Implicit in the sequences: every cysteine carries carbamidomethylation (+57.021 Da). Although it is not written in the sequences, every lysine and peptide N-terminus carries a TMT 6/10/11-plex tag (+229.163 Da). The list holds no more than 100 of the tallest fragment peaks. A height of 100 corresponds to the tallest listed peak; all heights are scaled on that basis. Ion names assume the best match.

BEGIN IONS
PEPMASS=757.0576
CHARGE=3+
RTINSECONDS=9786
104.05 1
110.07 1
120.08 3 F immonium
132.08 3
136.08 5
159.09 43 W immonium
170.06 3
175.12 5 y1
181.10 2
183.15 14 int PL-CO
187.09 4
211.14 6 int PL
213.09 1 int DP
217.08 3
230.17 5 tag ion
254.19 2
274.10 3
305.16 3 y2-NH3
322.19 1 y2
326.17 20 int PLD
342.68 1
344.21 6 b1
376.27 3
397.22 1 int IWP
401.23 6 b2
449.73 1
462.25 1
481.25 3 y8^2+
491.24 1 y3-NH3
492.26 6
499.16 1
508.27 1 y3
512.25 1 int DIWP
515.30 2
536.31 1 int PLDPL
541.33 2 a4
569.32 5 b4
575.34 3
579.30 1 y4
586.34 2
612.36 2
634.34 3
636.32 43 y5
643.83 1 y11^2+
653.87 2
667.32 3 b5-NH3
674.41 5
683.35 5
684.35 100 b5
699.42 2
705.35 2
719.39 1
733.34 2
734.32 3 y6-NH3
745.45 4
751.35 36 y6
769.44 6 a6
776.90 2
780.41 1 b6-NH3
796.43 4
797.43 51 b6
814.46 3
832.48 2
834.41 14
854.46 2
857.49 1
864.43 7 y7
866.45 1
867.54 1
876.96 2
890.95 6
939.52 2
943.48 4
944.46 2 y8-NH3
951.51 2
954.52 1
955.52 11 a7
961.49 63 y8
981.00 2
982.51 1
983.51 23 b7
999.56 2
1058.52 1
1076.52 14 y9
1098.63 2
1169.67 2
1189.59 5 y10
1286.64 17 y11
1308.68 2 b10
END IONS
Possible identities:
  NGPADIWPLDPLN[Deamidated]GAWFR - confident
PTMs: deamidation on N13
Theoretical neutral mass: 2268.1530 Da
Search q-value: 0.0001
From protein: N-acylethanolamine-hydrolyzing acid amidase (NAAA, A0ABI7X3X2)
Location: 279-296
Residues whose order the peaks leave open: P3-A4

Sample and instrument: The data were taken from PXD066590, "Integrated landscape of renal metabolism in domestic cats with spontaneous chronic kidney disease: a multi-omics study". The sample was sourced from Felis catus. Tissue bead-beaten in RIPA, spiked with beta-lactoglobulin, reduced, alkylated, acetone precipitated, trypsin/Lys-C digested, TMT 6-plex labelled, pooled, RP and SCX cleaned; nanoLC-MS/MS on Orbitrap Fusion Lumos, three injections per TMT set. Conditions of this sample: material: kidney cortex. The digesting enzyme was trypsin. Instrument for these spectra: Orbitrap Fusion Lumos.